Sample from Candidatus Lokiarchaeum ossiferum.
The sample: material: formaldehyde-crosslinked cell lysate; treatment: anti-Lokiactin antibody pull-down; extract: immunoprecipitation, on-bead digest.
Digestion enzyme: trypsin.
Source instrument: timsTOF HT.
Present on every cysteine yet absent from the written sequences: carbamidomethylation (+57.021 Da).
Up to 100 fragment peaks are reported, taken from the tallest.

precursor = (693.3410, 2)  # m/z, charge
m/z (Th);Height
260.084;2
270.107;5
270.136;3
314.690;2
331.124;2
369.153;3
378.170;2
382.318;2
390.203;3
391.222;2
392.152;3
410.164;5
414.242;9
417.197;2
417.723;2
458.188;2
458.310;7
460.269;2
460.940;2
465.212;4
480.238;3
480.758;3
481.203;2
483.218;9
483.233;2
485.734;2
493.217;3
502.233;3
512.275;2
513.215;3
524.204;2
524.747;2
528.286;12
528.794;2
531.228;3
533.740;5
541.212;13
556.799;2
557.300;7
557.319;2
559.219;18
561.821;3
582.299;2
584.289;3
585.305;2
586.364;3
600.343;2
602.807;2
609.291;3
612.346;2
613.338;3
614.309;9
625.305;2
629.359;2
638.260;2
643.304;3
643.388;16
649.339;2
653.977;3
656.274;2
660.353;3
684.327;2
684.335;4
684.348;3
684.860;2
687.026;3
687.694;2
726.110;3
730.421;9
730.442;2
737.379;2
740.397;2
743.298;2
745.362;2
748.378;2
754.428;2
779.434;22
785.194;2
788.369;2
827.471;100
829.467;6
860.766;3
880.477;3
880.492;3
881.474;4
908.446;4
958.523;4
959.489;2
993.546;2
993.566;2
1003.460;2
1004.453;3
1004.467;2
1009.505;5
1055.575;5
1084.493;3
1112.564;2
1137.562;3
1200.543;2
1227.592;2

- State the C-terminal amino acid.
  Arginine, symbol R.

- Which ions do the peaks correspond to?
  458.310,y4
586.364,y6
643.388,y7
730.421,y8
827.471,y9
414.242,y9^2+
958.523,y10
1055.575,y11
528.286,y11^2+
556.799,y12^2+
1227.592,y13
614.309,y13^2+
331.124,b4
559.219,b6
656.274,b7
743.298,b8
410.164,b5-H2O
541.212,b6-H2O
638.260,b7-H2O
684.335,prec-H2O^2+
270.107,internal DGP

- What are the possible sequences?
  SADGPMPSGGAGLIR - confident